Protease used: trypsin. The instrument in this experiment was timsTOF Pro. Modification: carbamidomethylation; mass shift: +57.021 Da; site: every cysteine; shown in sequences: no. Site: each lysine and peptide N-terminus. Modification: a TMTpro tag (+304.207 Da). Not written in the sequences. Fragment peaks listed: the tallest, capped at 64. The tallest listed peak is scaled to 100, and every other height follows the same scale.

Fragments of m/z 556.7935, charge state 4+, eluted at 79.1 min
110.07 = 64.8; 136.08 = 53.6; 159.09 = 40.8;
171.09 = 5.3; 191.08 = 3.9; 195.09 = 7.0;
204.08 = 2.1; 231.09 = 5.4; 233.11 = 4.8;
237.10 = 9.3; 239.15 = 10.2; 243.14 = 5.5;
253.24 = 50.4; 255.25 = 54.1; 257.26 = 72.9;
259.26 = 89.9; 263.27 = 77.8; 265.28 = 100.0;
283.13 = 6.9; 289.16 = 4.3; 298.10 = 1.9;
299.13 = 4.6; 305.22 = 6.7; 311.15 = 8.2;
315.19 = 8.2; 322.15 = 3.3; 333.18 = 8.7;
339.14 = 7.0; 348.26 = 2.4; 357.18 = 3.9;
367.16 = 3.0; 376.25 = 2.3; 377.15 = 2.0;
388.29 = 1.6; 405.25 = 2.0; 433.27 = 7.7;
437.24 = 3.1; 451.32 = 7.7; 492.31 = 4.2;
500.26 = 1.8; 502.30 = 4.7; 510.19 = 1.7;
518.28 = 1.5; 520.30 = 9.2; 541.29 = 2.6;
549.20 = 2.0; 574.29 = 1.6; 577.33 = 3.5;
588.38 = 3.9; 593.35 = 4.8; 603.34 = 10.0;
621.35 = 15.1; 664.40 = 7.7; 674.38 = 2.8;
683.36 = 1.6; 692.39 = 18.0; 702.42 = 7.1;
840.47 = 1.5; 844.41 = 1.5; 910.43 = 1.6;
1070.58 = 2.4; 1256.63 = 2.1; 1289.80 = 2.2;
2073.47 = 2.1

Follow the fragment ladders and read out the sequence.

For precursor m/z 556.7935 and charge 4+: neutral mass 2223.145 Da.

y ladder (C-terminus first), start = water + proton (19.018):
y1 451.32: +432.30 = K(+304.21)
y2 588.38: +137.06 = H
y ion 702.42: +114.04 = tentatively N, or G + G
y ion 1256.63: +554.21 = an open gap
Delta mass, final y ion to intact peptide (MH+): 967.52 = an open gap

b ladder from the N-terminus, baseline proton = 1.007:
b1 376.25: +375.24 = A with the terminal +304.21
b2 433.27: +57.02 = G
b3 520.30: +87.03 = S
b4 621.35: +101.05 = T
b5 692.39: +71.04 = A

Across the two ladders, b 692.39 to the complement of y 1256.63: 276.14 = a gap that fits L/I + Y (order open)

The steps fix AGSTA(276.14 Da)(554.21 Da)(114.04 Da)HK, where a mass stands for residues that they leave open.

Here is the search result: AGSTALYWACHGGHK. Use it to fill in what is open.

276.14 = LY (calculated 276.147)
554.21 = WAC[Carbamidomethyl]H (calculated 554.206)
114.04 = GG (calculated 114.043)
Total: 2223.150 Da calculated, 2223.145 Da from the precursor.

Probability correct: 99%
What each peak is: Imm-H at 110.07, Imm-Y at 136.08, Imm-W at 159.09, whole tag at 305.22, a_1 at 348.26, b_1 at 376.25, b_2 at 433.27, y_1 at 451.32, a_3 at 492.31, y_6 2+ at 500.26, b_3-H2O at 502.30, b_3 at 520.30, y_2 at 588.38, b_4-H2O at 603.34, b_4 at 621.35, a_5 at 664.40, b_5-H2O at 674.38, b_5 at 692.39, y_4 at 702.42, y_8 at 1256.63